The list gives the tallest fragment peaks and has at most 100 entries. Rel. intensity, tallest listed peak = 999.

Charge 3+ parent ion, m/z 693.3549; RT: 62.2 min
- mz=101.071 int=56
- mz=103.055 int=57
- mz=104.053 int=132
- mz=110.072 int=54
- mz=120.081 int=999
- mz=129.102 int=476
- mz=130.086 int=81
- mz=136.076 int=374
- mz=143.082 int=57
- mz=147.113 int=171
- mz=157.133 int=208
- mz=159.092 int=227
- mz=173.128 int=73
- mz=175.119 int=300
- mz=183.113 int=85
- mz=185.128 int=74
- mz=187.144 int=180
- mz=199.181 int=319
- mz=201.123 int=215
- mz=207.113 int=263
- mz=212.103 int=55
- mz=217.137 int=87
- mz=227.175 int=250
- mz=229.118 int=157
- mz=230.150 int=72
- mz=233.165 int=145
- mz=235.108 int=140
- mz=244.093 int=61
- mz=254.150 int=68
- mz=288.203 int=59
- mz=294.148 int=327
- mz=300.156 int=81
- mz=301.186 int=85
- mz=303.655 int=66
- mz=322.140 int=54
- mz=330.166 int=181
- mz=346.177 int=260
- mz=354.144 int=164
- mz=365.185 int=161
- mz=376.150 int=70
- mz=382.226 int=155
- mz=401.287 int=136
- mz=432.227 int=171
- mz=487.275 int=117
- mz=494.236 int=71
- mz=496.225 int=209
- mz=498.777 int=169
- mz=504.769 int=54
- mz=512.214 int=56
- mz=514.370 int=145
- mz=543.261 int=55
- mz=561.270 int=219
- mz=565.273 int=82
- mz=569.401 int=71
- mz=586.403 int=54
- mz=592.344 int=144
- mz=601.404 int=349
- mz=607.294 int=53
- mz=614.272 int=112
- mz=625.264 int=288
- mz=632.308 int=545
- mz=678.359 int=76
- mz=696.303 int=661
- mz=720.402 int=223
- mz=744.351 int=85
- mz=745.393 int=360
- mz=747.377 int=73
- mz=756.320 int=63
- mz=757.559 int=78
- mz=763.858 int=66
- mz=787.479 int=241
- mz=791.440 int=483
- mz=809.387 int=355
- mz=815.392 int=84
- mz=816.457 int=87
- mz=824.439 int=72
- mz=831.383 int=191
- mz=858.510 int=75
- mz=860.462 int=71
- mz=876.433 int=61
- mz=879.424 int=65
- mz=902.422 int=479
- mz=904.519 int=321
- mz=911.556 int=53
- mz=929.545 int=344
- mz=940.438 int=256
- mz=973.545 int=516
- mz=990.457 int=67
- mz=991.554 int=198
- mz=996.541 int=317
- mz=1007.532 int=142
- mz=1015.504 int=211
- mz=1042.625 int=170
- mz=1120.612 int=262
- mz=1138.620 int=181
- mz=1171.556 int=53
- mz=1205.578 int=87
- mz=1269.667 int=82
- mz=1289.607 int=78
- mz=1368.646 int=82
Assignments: 101.071 (immonium Q), 104.053 (immonium M), 110.072 (immonium H), 120.081 (immonium F), 129.102 (y1-18), 130.086 (y1-17), 147.113 (y1), 199.181 (a2), 227.175 (b2), 230.150 (y2-64), 294.148 (y2), 301.186 (y3-64), 365.185 (y3), 432.227 (y4-64), 487.275 (b9-18^2+), 494.236 (internal VEHQ), 496.225 (y4), 561.270 (y5-64), 592.344 (b5), 625.264 (y5), 632.308 (y6-64), 696.303 (y6), 720.402 (b6), 745.393 (y7-64), 791.440 (b7), 809.387 (y7), 876.433 (y8-64), 904.519 (b8), 973.545 (b9-18), 991.554 (b9), 1120.612 (b10-18), 1138.620 (b10), 1269.667 (b11)
Peptide call: LLVEHQAISFMLAEMAM(ox)K, probability 99%
Modifications: oxidation on M17; Elemental formula: C92H152N22O26S3; Calculated monoisotopic mass: 2077.0410 Da; Explained intensity: 49%; Backbone bonds with an ion: 14 of 17; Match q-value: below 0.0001; Taxon: Homo sapiens; Neutral mass: 2077.043 Da; Order not shown by the fragments: V3-H5

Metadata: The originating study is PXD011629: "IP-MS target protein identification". Recorded for this sample: material: SDS-PAGE gel band of immunoprecipitate; treatment: immunoprecipitation with monoclonal antibody; extract: antibody pull-down, in-gel digest. For digestion, trypsin was used. Fragmentation method: HCD.